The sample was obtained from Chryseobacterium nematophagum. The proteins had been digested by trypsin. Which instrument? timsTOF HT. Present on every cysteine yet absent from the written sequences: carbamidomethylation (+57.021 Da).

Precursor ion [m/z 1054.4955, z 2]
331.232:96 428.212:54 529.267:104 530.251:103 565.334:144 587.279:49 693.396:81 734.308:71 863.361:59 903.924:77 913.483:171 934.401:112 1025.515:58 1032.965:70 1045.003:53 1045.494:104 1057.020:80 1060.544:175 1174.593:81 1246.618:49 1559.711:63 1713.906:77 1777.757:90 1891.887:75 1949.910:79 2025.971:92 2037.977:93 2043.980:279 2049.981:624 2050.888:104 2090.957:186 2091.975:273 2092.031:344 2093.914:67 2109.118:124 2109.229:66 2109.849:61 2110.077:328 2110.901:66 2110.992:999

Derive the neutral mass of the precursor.
The expression (m/z − 1.00728) × 2 evaluates to 2106.976 Da.

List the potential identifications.
GTGSNLGM[+15.9949]EANFGYQYALAK (99%)

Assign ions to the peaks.
331.232: y3
530.251: b6
565.334: y5
587.279: b7
693.396: y6
734.308: b8
863.361: b9
913.483: y8
934.401: b10
1045.494: prec-H2O^2+
1060.544: y9
1174.593: y10
1777.757: b17
1949.910: y18

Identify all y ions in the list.
y3, y5, y6, y8, y9, y10 and y18.

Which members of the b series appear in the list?
b6, b7, b8, b9, b10 and b17.

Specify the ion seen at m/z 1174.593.
The annotation at m/z 1174.593 is y10, which stands for the last 10 residues (NFGYQYALAK), charge 1+.

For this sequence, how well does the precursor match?
Using the theoretical m/z of 1054.4913, one obtains an error of +4.0 ppm.